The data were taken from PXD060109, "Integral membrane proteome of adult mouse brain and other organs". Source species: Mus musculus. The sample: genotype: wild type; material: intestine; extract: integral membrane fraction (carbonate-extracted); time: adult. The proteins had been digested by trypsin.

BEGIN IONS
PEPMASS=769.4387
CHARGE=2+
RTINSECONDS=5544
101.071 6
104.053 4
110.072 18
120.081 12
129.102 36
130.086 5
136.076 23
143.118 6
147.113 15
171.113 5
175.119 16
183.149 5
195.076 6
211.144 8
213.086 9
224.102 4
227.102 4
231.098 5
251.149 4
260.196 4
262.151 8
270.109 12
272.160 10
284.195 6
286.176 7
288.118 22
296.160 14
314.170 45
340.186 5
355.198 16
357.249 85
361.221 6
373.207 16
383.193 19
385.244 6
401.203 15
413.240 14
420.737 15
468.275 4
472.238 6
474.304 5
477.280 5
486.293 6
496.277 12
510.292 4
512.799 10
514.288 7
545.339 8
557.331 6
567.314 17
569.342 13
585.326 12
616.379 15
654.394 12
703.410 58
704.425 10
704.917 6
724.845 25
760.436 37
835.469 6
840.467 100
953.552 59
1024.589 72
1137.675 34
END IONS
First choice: ETGLLALHSAALVSR
Estimated confidence: confident, 99%
Other contenders: nothing close
Monoisotopic mass: 1536.8624 Da
Error: +0.3 ppm
Bond coverage: 14 of 14
Protein match: ATP-binding cassette sub-family D member 1 (Abcd1, P48410)
Residues: 90-104
Order not shown by the fragments: none
Fragment assignments:
  110.07 imm H
  143.12 internal-GL-CO
  171.11 internal-GL
  175.12 y1
  213.09 b2-H2O
  231.10 b2
  251.15 internal-LH
  262.15 y2
  270.11 b3-H2O
  272.16 internal-TGL
  284.20 internal-GLL
  288.12 b3
  361.22 y3
  373.21 a4
  383.19 b4-H2O
  385.24 internal-TGLL
  401.20 b4
  420.74 y8(2+)
  468.28 y9-H2O(2+)
  474.30 y4
  477.28 y9(2+)
  486.29 a5
  496.28 b5-H2O
  512.80 y10(2+)
  514.29 b5
  545.34 y5
  557.33 a6
  567.31 b6-H2O
  569.34 y11(2+)
  585.33 b6
  616.38 y6
  654.39 y13(2+)
  703.41 y7
  704.92 y14(2+)
  760.44 parent-H2O(2+)
  835.47 b8
  840.47 y8
  953.55 y9
  1024.59 y10
  1137.68 y11